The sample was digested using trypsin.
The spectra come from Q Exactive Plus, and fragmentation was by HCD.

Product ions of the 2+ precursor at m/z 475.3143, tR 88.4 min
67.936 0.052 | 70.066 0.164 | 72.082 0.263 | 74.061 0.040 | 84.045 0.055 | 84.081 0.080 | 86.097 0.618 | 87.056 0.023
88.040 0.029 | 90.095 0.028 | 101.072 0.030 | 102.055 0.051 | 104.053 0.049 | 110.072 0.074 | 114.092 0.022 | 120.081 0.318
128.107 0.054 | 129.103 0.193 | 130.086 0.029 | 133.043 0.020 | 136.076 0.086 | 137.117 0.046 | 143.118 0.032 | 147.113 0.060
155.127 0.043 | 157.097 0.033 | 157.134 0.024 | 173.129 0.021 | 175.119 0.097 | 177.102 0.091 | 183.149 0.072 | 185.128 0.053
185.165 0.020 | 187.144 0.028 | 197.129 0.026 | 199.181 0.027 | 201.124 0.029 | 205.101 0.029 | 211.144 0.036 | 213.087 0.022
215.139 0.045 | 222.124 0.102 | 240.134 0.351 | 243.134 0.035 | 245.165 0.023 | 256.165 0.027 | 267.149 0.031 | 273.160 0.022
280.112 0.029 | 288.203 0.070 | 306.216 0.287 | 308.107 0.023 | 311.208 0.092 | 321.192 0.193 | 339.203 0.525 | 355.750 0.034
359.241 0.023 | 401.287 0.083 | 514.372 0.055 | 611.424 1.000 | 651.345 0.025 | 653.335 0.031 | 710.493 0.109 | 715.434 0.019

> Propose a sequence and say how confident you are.
(-17.03)-QKVPLILR
Match confidence: very high, 99%
Other candidates: none in contention

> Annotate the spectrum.
70.066 = P immonium, 72.082 = V immonium, 84.045 = a(1), 84.081 = K-NH3 immonium, 86.097 = L/I immonium, 101.072 = Q immonium, 175.119 = y(1), 183.149 = PL-CO internal, 197.129 = VP internal, 211.144 = PL internal, 222.124 = b(2)-H2O, 240.134 = b(2), 288.203 = y(2), 306.216 = y(5)++, 311.208 = a(3), 321.192 = b(3)-H2O, 339.203 = b(3), 355.750 = y(6)++, 401.287 = y(3), 514.372 = y(4), 611.424 = y(5), 710.493 = y(6)

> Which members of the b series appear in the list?
b2 and b3.

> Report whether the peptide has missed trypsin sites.
No cut occurred after K2, so the count is 1.